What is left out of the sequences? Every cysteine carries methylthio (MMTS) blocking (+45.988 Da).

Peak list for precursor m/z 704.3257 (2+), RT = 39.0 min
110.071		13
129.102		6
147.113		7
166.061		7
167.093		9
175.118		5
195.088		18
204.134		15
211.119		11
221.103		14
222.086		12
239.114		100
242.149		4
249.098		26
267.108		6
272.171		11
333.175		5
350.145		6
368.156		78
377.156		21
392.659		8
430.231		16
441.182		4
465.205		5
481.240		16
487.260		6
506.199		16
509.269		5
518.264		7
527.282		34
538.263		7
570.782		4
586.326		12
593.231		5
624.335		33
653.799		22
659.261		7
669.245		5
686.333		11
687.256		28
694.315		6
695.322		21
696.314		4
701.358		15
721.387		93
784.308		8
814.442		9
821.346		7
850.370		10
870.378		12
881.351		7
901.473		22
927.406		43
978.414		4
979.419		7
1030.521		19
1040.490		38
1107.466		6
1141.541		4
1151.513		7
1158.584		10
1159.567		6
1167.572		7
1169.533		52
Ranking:
1. THEIGCPPPPEGK: 99%
PTMs: only the fixed ones | Elemental formula: C60H94N16O19S2 | Monoisotopic mass: 1406.6323 Da | Intensity explained: 73% | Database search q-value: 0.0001 | Measured neutral mass: 1406.637 Da | Residues the ladder does not order: none
Marked peaks:
110.071 H immonium
129.102 y1-H2O+
147.113 y1+
204.134 y2+
211.119 a2+
221.103 b2-H2O+
239.114 b2+
249.098 internal HE-H2O
267.108 internal HE
333.175 y3+
350.145 b3-H2O+
368.156 b3+
392.659 b7++
430.231 y4+
441.182 b8++
481.240 b4+
509.269 y5-H2O+
518.264 internal PPPPE
527.282 y5+
538.263 b5+
624.335 y6+
653.799 y12++
659.261 a6+
669.245 b6-H2O+
687.256 b6+
695.322 precursor-H2O++
721.387 y7+
784.308 b7+
870.378 y8+
927.406 y9+
978.414 b9+
1040.490 y10+
1151.513 y11-H2O+
1169.533 y11+

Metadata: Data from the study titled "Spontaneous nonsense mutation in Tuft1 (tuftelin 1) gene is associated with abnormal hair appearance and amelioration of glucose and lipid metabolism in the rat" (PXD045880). In terms of species, the sample is from Rattus norvegicus. Conditions of this sample: strain: BXH6 recombinant inbred; material: liver; genotype: Tuft1 nonsense mutant. The protease used was trypsin. Run on Orbitrap Exploris 480, fragmented with HCD.